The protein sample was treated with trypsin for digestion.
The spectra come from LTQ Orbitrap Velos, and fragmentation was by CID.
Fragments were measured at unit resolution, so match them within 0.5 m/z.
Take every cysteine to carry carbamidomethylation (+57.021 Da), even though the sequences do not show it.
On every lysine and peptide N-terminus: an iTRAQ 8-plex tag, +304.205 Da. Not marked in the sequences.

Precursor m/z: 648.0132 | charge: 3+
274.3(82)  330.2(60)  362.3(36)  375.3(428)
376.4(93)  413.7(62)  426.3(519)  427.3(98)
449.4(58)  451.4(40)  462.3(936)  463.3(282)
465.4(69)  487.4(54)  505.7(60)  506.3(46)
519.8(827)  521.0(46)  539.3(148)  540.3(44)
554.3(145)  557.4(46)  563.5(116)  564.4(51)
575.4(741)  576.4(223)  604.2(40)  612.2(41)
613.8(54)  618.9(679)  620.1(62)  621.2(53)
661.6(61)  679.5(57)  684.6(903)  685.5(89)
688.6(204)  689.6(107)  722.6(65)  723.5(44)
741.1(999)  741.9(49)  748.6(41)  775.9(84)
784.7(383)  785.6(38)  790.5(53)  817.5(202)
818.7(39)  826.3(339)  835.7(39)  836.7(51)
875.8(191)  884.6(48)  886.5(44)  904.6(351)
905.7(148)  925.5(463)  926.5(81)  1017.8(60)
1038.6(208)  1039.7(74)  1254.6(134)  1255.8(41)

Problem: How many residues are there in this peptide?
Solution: The peptide is 14 residues long.

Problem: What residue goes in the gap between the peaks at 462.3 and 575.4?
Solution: The peaks are 113.1 apart, matching leucine or isoleucine (L/I) with residue mass 113.1.

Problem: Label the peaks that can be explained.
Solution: 274.3 -> y2; 375.3 -> y3; 462.3 -> y4; 575.4 -> y5; 688.6 -> y6; 817.5 -> y7; 904.6 -> y8; 465.4 -> b1; 925.5 -> b5; 1038.6 -> b6; 519.8 -> b6++; 563.5 -> b7++; 1254.6 -> b8; 684.6 -> b9++; 741.1 -> b10++; 784.7 -> b11++; 884.6 -> b13++; 557.4 -> y5-H2O; 886.5 -> y8-H2O; 554.3 -> b7-H2O++; 618.9 -> b8-H2O++; 826.3 -> b4 or b12-H2O++; 376.4 -> y3 isotope; 463.3 -> y4 isotope; 576.4 -> y5 isotope; 689.6 -> y6 isotope; 818.7 -> y7 isotope; 905.7 -> y8 isotope; 926.5 -> b5 isotope; 1039.7 -> b6 isotope; 1255.8 -> b8 isotope

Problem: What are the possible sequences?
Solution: CVDM(ox)VISELISTVR
How sure: 99%